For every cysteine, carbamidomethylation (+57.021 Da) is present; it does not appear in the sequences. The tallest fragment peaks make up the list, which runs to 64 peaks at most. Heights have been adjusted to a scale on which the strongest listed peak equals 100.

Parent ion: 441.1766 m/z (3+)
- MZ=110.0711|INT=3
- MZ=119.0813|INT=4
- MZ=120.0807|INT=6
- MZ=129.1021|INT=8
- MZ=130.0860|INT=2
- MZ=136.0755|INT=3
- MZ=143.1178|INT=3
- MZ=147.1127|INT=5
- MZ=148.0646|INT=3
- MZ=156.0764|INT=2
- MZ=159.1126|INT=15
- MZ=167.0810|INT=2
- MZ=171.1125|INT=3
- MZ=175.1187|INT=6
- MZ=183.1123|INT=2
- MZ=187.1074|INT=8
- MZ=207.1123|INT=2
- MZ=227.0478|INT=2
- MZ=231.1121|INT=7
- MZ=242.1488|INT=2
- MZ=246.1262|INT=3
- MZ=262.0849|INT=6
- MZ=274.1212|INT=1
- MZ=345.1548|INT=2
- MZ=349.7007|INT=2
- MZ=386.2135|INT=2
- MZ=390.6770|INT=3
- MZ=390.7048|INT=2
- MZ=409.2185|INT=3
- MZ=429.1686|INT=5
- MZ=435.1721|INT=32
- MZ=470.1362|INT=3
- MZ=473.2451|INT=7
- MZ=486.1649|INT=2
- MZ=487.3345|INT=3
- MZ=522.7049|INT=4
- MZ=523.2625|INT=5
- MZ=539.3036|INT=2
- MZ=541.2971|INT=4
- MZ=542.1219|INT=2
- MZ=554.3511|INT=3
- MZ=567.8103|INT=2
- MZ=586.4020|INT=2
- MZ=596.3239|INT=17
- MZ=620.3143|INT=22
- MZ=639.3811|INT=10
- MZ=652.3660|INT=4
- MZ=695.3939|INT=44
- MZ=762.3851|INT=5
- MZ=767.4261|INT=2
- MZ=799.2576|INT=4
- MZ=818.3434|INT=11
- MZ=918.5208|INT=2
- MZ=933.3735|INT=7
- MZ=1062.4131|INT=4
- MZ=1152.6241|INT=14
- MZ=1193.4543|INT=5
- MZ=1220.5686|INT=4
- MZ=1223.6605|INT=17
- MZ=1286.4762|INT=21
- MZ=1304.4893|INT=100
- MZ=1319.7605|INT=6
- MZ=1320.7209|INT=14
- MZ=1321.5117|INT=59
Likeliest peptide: QMEDEKNSFR and a calcium ion in place of two protons (+37.947 Da), position not fixed by the fragments [0.75]; something else [0.25]
Neutral mass: 1320.508 Da
Fragment annotation: 1321.5117 precursor, 435.1721 precursor-H2O+++, 933.3735 y7, 175.1187 y1, 120.0807 F immonium, 1193.4543 y9, 523.2625 y4, 762.3851 y6-H2O, 522.7049 y8-H2O++, 799.2576 b6, 1062.4131 y8, 409.2185 y3, 542.1219 b4, 390.7048 y6++

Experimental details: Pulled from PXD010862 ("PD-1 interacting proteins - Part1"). Sample: Mus musculus. Recorded for this sample: material: CD4+ effector T cells; extract: Strep-Tactin affinity purification of PD-1 complexes. Digestion enzyme: trypsin. Measurements were performed with Orbitrap Fusion Lumos as the instrument. Where isotope peaks gave a fragment's charge, it was converted to its singly charged m/z.